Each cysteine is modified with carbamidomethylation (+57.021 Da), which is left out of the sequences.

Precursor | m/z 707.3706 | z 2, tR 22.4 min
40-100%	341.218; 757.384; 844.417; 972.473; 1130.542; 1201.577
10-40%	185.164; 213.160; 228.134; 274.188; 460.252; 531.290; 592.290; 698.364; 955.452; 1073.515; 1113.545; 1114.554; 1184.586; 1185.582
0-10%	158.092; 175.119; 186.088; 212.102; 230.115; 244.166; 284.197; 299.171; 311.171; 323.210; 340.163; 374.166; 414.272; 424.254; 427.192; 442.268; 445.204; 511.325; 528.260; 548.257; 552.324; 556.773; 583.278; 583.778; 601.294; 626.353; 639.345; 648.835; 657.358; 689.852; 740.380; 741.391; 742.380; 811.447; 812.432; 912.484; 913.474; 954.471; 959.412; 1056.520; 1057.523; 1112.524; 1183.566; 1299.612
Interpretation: VLAGTQSPEAGEVR
Confidence: secure, 99%
Modified residues: none; Elemental formula: C59H100N18O22; Monoisotopic mass: 1412.7260 Da; Explained intensity: 78%; Bond coverage: 10 of 13; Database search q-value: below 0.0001; Protein match: Putative ABC transporter ATP-binding protein YjjK (yjjK, A0A0D8FV61); Order not shown by the fragments: V1-L2, P8-E9, G11-E12
Interpreted peaks:
mz,ion
757.384,y7
844.417,y8
341.218,b4
1201.577,y12
1130.542,y11
972.473,y9
185.164,a2
213.160,b2
1073.515,y10
592.290,y12-18^2
955.452,y9-17
531.290,y5
274.188,y2
460.252,y4
698.364,precursor-18^2
528.260,y10-18^2
1183.566,y12-18
556.773,y11-18^2
284.197,b3
230.115,int(TQ)
601.294,y12^2
424.254,b5-18
414.272,a5
175.119,y1
648.835,y13-18^2
1112.524,y11-18
374.166,int(GTQS)
212.102,int(TQ-18)
657.358,b7
323.210,b4-18
639.345,b7-18
442.268,b5
158.092,y1-17

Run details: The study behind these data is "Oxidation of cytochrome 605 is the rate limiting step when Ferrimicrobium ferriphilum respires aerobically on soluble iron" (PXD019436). The sample analysed here came from Ferrimicrobium acidiphilum DSM 19497. The sample: strain: DSM 19497; material: cells. Digest: trypsin. Instrument: Orbitrap Fusion; fragmentation: HCD.